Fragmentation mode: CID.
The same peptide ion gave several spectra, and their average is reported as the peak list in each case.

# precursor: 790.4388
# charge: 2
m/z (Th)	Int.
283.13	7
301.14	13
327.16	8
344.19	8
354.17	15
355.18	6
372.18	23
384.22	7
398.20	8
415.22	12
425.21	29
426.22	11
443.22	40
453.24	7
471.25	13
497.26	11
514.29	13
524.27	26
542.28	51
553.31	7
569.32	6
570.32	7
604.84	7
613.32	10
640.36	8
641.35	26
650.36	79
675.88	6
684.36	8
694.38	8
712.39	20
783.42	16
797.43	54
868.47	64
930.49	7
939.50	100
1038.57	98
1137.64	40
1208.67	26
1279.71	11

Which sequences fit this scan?
GTAAAAVVAAFPHIQR (prob. 0.99)

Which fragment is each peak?
- y4, 553.31
- y5, 650.36
- y6, 797.43
- y7, 868.47
- y8, 939.50
- y9, 1038.57
- y10, 1137.64
- y10^2, 569.32
- y11, 1208.67
- y11^2, 604.84
- y12, 1279.71
- y12^2, 640.36
- y13^2, 675.88
- b4, 301.14
- b5, 372.18
- b6, 443.22
- b7, 542.28
- b8, 641.35
- b9, 712.39
- b10, 783.42
- b11, 930.49
- b4-18, 283.13
- b5-18, 354.17
- b6-18, 425.21
- b7-18, 524.27
- b9-18, 694.38
- a5, 344.19
- a6, 415.22
- a7, 514.29
- b5-18+i, 355.18

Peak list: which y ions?
y4, y5, y6, y7, y8, y9, y10, y11, y12 and y13.

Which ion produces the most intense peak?
Peak at m/z 939.50, assigned y8: the last 8 residues (AAFPHIQR), charge 1+.

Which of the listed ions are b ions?
b4, b5, b6, b7, b8, b9, b10 and b11.

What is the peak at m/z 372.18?
The ion at m/z 372.18 is b5, corresponding to the first 5 residues (GTAAA), charge 1+.